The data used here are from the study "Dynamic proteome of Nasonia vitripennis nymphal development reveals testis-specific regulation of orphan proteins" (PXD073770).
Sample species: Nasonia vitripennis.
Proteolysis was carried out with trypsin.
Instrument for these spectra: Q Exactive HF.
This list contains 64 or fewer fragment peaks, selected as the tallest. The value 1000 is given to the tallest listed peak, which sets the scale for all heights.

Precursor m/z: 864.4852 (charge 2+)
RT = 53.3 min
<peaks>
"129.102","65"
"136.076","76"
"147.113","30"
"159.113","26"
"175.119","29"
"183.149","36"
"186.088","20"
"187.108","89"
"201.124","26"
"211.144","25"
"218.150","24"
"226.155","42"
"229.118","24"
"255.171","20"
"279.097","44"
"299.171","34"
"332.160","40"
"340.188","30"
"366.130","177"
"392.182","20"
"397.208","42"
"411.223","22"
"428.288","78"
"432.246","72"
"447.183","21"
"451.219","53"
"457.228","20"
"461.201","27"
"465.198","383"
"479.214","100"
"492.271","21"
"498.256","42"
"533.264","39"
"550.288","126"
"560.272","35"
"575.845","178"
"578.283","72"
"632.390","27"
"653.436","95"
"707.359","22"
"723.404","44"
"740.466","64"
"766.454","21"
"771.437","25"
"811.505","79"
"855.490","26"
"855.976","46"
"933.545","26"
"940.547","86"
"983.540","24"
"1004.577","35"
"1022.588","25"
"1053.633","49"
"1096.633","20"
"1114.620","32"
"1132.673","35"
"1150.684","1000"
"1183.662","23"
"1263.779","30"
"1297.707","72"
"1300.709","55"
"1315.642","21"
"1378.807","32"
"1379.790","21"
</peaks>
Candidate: VSYDIPIEASPKPIAK
Certainty: 99%
PTMs: none; Monoisotopic mass: 1726.9505 Da; Intensity explained: 80%; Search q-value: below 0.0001; Order not shown by the fragments: V1-S2, P11-K12, P13-I14
Peak assignments:
| m/z | ion |
|---|---|
| 147.11 | y1 +K |
| 218.15 | y2 +A |
| 428.29 | y4 +PI |
| 653.44 | y6 +PK |
| 740.47 | y7 +S |
| 811.51 | y8 +A |
| 940.55 | y9 +E |
| 1053.63 | y10 +I |
| 1150.68 | y11 +P |
| 575.85 | y11++ |
| 1263.78 | y12 +I |
| 632.39 | y12++ |
| 1378.81 | y13 +D |
| 771.44 | y14++ +Y |
| 187.11 | b2 +VS |
| 465.20 | b4 +YD |
| 578.28 | b5 +I |
| 129.10 | y1-H2O |
| 201.12 | y2-NH3 |
| 1132.67 | y11-H2O |
| 332.16 | b3-H2O |
| 447.18 | b4-H2O |
| 560.27 | b5-H2O |
| 159.11 | a2 |
| 550.29 | a5 |
| 855.98 | precursor-NH3++ |
| 183.15 | internal-IP-CO |
| 211.14 | internal-IP |
| 226.16 | internal-PK |
| 229.12 | internal-DI |
| 279.10 | internal-YD |
| 340.19 | internal-PIE |
| 366.13 | internal-SYD |
| 392.18 | internal-YDI |
| 411.22 | internal-PIEA |
| 479.21 | internal-SYDI |
| 498.26 | internal-PIEAS |
| 136.08 | imm. Y |
Another precursor seems to contribute: NNARPVIFALSNPTSK (2+, m/z 864.98): y4 432.25, b9 983.54, b10 1096.63, b11 1183.66, b12 1297.71